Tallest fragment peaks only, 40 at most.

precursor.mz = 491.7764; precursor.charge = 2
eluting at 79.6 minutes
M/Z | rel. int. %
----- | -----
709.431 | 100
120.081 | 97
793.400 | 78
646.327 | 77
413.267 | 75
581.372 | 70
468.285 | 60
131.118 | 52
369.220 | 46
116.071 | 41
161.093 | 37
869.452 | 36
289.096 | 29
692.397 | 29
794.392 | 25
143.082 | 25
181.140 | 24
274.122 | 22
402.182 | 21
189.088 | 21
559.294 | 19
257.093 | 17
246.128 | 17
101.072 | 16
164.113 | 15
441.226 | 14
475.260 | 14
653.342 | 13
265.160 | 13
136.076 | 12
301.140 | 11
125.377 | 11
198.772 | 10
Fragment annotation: 709.431 is y6, 581.372 is y5, 468.285 is y4, 369.220 is y3, 181.140 is y1, 274.122 is b2, 402.182 is b3, 246.128 is a2, 101.072 is imm. Q, 164.113 is y1-NH3, 265.160 is y2-NH3
Candidate: IC(+57.02)QIVSTR(+6.02)
Match confidence: near certain, 99%
Explained intensity: 35%
Backbone bonds with an ion: 5 of 7
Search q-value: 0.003
Protein: Hexokinase-2 (HK2, P52789)
Location: 374-381
Observed mass: 981.538 Da

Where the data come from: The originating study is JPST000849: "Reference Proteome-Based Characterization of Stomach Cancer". The material is from Homo sapiens. Experimental condition: strain: SNU-5; material: cells; health: stomach cancer; fraction: fraction 7. Protein digestion was performed with trypsin. Acquisition details: instrument Q Exactive, fragmentation HCD.